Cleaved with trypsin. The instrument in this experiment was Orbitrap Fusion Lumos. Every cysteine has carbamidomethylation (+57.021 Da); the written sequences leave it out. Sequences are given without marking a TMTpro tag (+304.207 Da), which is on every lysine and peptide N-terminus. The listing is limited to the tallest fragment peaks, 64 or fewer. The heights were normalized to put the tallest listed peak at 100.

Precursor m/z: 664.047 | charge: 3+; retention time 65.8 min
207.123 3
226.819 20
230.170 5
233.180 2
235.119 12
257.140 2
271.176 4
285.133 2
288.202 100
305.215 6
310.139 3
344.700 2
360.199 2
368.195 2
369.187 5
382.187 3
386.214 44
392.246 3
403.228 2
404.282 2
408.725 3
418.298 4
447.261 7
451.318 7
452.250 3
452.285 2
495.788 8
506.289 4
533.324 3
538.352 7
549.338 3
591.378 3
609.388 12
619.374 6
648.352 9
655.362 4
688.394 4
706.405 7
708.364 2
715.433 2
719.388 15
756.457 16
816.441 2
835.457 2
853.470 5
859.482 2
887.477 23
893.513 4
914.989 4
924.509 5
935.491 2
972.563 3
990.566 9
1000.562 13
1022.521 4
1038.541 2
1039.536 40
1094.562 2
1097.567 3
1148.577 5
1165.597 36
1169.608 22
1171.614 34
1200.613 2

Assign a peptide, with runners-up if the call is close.
- VEDAPAIPHFASK, probability 99%

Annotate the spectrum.
  451.318 y1
  538.352 y2
  609.388 y3
  756.457 y4
  893.513 y5
  447.261 y5(2+)
  990.566 y6
  495.788 y6(2+)
  404.282 b1
  533.324 b2
  648.352 b3
  719.388 b4
  816.441 b5
  887.477 b6
  1000.562 b7
  591.378 y3-18
  972.563 y6-18
  859.482 a6
  382.187 int(PHF)
  305.215 tag ion

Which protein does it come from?
NmrA-like domain-containing protein (Bd2669, Q6MJU9), residues 98 to 110.

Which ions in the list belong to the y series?
y1, y2, y3, y4, y5 and y6.

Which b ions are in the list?
b1, b2, b3, b4, b5, b6 and b7.

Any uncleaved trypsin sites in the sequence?
No missed sites.